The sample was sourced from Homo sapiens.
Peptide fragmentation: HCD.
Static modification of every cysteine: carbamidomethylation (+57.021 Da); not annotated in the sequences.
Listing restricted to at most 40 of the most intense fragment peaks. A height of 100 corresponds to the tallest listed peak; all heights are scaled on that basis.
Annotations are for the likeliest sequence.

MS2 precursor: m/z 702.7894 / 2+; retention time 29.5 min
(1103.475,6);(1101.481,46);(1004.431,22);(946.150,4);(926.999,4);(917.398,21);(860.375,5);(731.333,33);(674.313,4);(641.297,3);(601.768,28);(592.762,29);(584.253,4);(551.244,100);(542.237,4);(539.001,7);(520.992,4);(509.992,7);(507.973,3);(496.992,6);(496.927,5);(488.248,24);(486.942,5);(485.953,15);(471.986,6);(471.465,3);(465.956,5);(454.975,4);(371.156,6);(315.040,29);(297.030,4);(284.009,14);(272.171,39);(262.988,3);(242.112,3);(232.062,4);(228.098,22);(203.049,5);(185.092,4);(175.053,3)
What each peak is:
- a1, 175.053
- PS internal, 185.092
- b1, 203.049
- PSG internal, 242.112
- y2, 272.171
- PSGE internal, 371.156
- y4, 488.248
- y11-H2O^2, 542.237
- y11^2, 551.244
- y12-H2O^2, 592.762
- y12^2, 601.768
- y6, 674.313
- y7, 731.333
- y8, 860.375
- y9, 917.398
- y10, 1004.431
- y11, 1101.481
Candidate peptides:
- [Acetyl]-CTPSGEGADSEPR: 0.99
Molecular formula: C54H85N17O25S
Mass error: +1.4 ppm
Matched intensity: 69%
Protein match: G-patch domain and KOW motifs-containing protein (GPKOW, Q92917)
Protein's organism: Homo sapiens
Precursor neutral mass: 1403.564 Da